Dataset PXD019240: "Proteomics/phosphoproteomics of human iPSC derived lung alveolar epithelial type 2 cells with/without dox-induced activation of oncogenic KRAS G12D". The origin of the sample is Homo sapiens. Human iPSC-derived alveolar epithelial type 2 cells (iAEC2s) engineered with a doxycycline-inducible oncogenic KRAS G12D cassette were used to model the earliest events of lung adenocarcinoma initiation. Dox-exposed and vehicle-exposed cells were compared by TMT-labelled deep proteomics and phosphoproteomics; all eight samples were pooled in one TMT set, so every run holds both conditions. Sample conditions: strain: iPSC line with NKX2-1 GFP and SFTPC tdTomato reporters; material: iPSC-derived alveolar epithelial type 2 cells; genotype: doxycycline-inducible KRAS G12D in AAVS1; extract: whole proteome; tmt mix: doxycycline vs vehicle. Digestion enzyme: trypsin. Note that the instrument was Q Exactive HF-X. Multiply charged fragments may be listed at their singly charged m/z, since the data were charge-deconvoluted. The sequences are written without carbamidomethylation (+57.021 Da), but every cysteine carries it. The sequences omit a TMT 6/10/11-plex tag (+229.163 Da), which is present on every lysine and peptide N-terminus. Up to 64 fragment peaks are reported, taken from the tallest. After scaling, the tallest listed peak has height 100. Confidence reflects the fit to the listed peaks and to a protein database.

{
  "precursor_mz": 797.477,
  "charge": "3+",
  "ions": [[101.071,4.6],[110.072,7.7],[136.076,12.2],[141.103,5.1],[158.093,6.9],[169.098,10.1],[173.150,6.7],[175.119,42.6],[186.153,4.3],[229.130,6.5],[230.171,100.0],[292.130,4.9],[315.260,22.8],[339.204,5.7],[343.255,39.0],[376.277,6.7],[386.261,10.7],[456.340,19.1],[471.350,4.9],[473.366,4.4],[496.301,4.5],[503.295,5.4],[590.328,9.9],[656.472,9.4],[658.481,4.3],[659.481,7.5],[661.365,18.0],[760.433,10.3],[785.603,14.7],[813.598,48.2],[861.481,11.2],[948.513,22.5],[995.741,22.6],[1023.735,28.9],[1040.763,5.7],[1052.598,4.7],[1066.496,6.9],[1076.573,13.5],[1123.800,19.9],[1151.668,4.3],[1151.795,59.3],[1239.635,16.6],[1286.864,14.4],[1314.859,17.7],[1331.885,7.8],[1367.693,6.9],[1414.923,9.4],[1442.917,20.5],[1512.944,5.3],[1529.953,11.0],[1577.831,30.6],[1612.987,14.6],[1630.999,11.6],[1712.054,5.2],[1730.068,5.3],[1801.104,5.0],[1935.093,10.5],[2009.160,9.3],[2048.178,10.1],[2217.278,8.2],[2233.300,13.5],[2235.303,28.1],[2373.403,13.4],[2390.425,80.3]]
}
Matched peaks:
  175.119 y1
  503.295 y5
  590.328 y6
  661.365 y7
  760.433 y8
  861.481 y9
  948.513 y10
  1076.573 y11
  1239.635 y12
  1367.693 y13
  1577.831 y15
  1935.093 y16
  2048.178 y17
  343.255 b1
  456.340 b2
  813.598 b3
  1023.735 b5
  1151.795 b6
  1314.859 b7
  1442.917 b8
  1529.953 b9
  1630.999 b10
  1730.068 b11
  1801.104 b12
  158.093 y1-NH3
  229.130 y2-NH3
  1612.987 b10-H2O
  1712.054 b11-H2O
  315.260 a1
  785.603 a3
  995.741 a5
  1123.800 a6
  1286.864 a7
  1414.923 a8
  2390.425 parent
  292.130 internal-QY
  339.204 internal-PLQ
  471.350 internal-IK
  101.071 Imm-Q
  136.076 Imm-Y
  230.171 tag ion
Candidate sequences: {"IIKPLQYQSTVASGTVAR": 0.99}
Chemical formula: C102[13C]8H186N26[15N]2O30
Monoisotopic mass: 2389.4099 Da
Bond coverage: 13 of 17
Protein: Nucleolar GTP-binding protein 2 (GNL2, Q13823)
Precursor neutral mass: 2389.409 Da
Order not fixed by the main ion series: P4-L5, G14-A17